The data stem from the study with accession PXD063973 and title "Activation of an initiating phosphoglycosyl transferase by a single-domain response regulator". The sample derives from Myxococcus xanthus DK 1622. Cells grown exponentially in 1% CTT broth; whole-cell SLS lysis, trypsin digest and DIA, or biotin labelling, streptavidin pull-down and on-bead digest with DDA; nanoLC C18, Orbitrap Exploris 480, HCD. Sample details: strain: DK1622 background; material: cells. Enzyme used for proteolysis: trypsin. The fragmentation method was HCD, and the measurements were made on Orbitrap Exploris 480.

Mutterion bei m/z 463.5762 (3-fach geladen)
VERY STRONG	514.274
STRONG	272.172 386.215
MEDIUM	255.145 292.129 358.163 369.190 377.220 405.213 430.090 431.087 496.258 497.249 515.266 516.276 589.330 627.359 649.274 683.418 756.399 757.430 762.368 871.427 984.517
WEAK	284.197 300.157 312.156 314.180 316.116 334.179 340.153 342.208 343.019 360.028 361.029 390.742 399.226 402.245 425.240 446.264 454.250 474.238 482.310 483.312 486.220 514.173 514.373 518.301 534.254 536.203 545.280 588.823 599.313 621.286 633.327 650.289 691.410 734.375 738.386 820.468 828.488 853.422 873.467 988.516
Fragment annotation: 272.172 is y2+; 386.215 is y3+; 514.274 is y4+; 627.359 is y5+; 314.180 is y5++; 756.399 is y6+; 871.427 is y7+; 984.517 is y8+; 292.129 is b3+; 405.213 is b4+; 518.301 is b5+; 633.327 is b6+; 762.368 is b7+; 255.145 is y2-NH3+; 369.190 is y3-NH3+; 497.249 is y4-NH3+; 738.386 is y6-H2O+; 853.422 is y7-H2O+; 377.220 is a4+; 734.375 is a7+; 284.197 is GII internal; 340.153 is IDE-H2O internal; 358.163 is IDE internal; 399.226 is GIID internal; 486.220 is DEIQ internal
Best match: AYGIIDEIQNPR, probability 99%
Calculated mass: 1387.7096 Da
Error: -2.0 ppm
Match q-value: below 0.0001
Protein match: ATP-dependent Clp protease proteolytic subunit 1 (clpP1, Q1DAT0)
Species: Myxococcus xanthus
Neutral mass: 1387.707 Da